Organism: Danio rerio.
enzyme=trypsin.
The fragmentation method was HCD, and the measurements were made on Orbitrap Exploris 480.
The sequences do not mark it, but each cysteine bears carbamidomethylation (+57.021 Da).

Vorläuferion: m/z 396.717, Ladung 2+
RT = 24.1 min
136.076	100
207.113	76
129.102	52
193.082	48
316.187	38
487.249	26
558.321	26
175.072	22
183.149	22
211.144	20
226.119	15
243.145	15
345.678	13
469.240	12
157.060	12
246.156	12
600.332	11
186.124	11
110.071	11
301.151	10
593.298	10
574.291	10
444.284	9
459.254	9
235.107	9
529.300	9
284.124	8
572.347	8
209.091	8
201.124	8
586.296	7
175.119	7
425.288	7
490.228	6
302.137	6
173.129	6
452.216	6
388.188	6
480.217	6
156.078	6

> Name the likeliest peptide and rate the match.
1. AYNKPIS 90%

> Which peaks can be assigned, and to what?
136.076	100 [imm. Y]
207.113	76 [a2]
129.102	52 [?]
193.082	48 [?]
316.187	38 [y3]
487.249	26 [?]
558.321	26 [y5]
175.072	22 [?]
183.149	22 [?]
211.144	20 [?]
226.119	15 [?]
243.145	15 [?]
345.678	13 [?]
469.240	12 [?]
157.060	12 [?]
246.156	12 [?]
600.332	11 [?]
186.124	11 [?]
110.071	11 [?]
301.151	10 [?]
593.298	10 [?]
574.291	10 [b5]
444.284	9 [y4]
459.254	9 [?]
235.107	9 [b2]
529.300	9 [?]
284.124	8 [?]
572.347	8 [?]
209.091	8 [?]
201.124	8 [y2-H2O]
586.296	7 [?]
175.119	7 [?]
425.288	7 [?]
490.228	6 [?]
302.137	6 [?]
173.129	6 [?]
452.216	6 [?]
388.188	6 [?]
480.217	6 [?]
156.078	6 [?]

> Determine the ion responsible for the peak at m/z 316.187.
m/z 316.187 is labelled y3, which refers to the last 3 residues (PIS), charge 1+.

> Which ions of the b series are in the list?
b2 and b5.

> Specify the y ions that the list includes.
y3, y4 and y5.